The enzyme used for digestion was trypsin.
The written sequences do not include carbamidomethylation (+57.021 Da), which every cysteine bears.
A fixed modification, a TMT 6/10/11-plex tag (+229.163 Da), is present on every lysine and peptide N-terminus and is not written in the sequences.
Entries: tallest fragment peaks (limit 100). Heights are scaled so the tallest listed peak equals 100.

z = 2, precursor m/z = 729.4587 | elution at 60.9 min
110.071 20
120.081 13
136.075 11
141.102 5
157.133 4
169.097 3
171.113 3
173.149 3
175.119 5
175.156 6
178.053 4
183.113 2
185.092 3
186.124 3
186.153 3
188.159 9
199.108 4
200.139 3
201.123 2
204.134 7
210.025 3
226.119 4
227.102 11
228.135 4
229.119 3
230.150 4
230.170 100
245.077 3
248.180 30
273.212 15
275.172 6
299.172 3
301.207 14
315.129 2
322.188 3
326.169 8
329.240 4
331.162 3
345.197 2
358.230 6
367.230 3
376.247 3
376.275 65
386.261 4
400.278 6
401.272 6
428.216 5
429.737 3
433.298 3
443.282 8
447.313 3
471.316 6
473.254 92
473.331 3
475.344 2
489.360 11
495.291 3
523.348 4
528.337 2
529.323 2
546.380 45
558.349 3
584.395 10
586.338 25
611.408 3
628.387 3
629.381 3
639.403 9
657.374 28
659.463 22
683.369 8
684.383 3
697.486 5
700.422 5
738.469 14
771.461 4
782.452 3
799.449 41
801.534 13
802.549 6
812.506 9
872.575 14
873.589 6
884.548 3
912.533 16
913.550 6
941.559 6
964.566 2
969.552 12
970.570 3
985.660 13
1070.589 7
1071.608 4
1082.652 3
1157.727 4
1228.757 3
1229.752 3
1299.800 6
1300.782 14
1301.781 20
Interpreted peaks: 171.11 -> internal IG, 201.12 -> internal DI-CO, 229.12 -> internal DI, 230.17 -> whole tag, 273.21 -> a1, 301.21 -> b1, 358.23 -> b2, 376.28 -> y1, 401.27 -> y6^2, 473.25 -> b3, 489.36 -> y2, 546.38 -> y3, 586.34 -> b4, 629.38 -> a5, 657.37 -> b5, 659.46 -> y4, 799.45 -> b7, 801.53 -> y6, 872.58 -> y7, 912.53 -> b8, 941.56 -> a9, 969.55 -> b9, 985.66 -> y8
Shortlist: {"AGDIAAAIGLK": "99%"}
Modifications: only the fixed ones
Elemental formula: C60[13C]8H118N14[15N]2O18
Calculated monoisotopic mass: 1456.9019 Da
Precursor error: +0.6 ppm
Matched intensity: 56%
Backbone bonds with an ion: 9 of 10
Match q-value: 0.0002
Measured neutral mass: 1456.903 Da
Order not fixed by the main ion series: none
Probably co-isolated: VNPVVPEVVNQVCFK (3+, m/z 729.42): 443.28 -> b2, 639.40 -> b4, 683.37 -> y3, 738.47 -> b5, 964.57 -> b7